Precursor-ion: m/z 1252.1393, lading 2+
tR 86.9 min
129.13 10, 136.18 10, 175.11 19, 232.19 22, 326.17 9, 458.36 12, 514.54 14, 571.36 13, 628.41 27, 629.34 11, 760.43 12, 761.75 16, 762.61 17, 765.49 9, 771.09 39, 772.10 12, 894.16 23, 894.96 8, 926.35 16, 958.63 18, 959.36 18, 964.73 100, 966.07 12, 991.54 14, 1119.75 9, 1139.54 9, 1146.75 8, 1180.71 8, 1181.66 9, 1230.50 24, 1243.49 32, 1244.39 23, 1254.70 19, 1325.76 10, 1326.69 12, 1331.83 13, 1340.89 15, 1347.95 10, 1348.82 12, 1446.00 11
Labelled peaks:
ion	m/z
y1+	175.11
y7+	765.49
y9+	991.54
b4+	571.36
b9-NH3+	1139.54
precursor-H2O++	1243.49
Sequence: IWRDTANWLEINPETGAIFTR [90%]
Modified residues: none | Chemical formula: C114H171N31O33 | Precursor error: -0.6 ppm | Share of listed intensity explained: 14% | Backbone bonds with an ion: 4 of 20 | Source protein: Cadherin-1 (Cdh1, P09803) | Location: 527-547 | Taxon: Mus musculus | Observed mass: 2502.264 Da

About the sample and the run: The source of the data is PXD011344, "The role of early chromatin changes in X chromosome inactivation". Derived from Mus musculus. The study examines the order of chromatin and transcription changes during X chromosome loss of activity, induced by doxycycline-driven Xist expression in female mouse embryonic stem cells. To find HDAC3 interaction partners, anti-FLAG immunoprecipitations from endogenously 3xFLAG-tagged HDAC3 cells were compared with untagged parental cells by label-free mass spectrometry, in five replicates each. Sample details: strain: TX1072 female embryonic stem cell line or derived clone; material: embryonic stem cell nuclear extract; extract: anti-FLAG immunoprecipitation, on-bead digest. Proteolytic enzyme: trypsin. The fragmentation method was HCD, and the measurements were made on Orbitrap Fusion. The fragment scans are low resolution (about ±0.5 m/z).